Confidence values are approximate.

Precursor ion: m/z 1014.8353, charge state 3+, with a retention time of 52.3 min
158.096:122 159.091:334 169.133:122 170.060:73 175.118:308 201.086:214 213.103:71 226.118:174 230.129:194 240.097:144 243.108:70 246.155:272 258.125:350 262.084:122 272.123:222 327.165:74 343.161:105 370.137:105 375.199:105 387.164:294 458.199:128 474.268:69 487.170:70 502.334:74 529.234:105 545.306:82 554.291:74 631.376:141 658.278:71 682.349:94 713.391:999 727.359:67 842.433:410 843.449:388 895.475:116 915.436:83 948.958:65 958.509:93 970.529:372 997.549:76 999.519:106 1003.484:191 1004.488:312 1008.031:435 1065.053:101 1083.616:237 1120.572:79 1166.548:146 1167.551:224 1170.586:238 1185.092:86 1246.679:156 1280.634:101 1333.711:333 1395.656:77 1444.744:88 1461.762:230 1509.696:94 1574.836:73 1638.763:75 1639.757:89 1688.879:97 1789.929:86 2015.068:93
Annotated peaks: 175.118 (y1), 246.155 (y2), 375.199 (y3), 474.268 (y4), 545.306 (y5), 713.391 (y7), 842.433 (y8), 970.529 (y9), 1083.616 (y10), 1246.679 (y11), 1333.711 (y12), 1461.762 (y13), 1574.836 (y14), 1688.879 (y15), 1789.929 (y16), 895.475 (y16++), 2015.068 (y18), 1008.031 (y18++), 1065.053 (y19++), 258.125 (b2), 387.164 (b3), 458.199 (b4), 529.234 (b5), 658.278 (b6), 158.096 (y1-NH3), 1444.744 (y13-NH3), 999.519 (y18-NH3++), 1120.572 (y20-NH3++), 230.129 (a2), 201.086 (int. AE), 226.118 (int. PQ), 243.108 (int. QN), 272.123 (int. AEA), 327.165 (int. PQT), 343.161 (int. AEAA), 554.291 (int. PQTNL), 682.349 (int. PQTNLQ), 159.091 (W immonium)
Putative peptide: WAEAAEQQNPQTNLQSYLKEPAAVEAR [confident, 99%]
PTMs: none
Monoisotopic mass: 3041.4843 Da
Explained intensity: 69%
Bonds covered: 22 of 26
From protein: Uncharacterized protein (PTTT1_LOCUS22169, A0A8J9X2B5)
Protein's organism: Phaeodactylum tricornutum
Order not shown by the fragments: W1-A2, P10-Q11, P21-A22
Likely co-fragmented peptide: TC[+57.0215]QENDLYC[+57.0215]PDELTLR [z=2] - 262.084 (b2), 502.334 (y4), 631.376 (y5), 843.449 (y7), 1003.484 (y8), 1166.548 (y9)

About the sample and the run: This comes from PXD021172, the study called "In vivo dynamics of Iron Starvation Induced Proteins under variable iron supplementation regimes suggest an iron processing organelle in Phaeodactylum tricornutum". Sample species: Phaeodactylum tricornutum. Conditions of this sample: material: cells. Cleaved with trypsin. Acquisition instrument: Q Exactive Plus.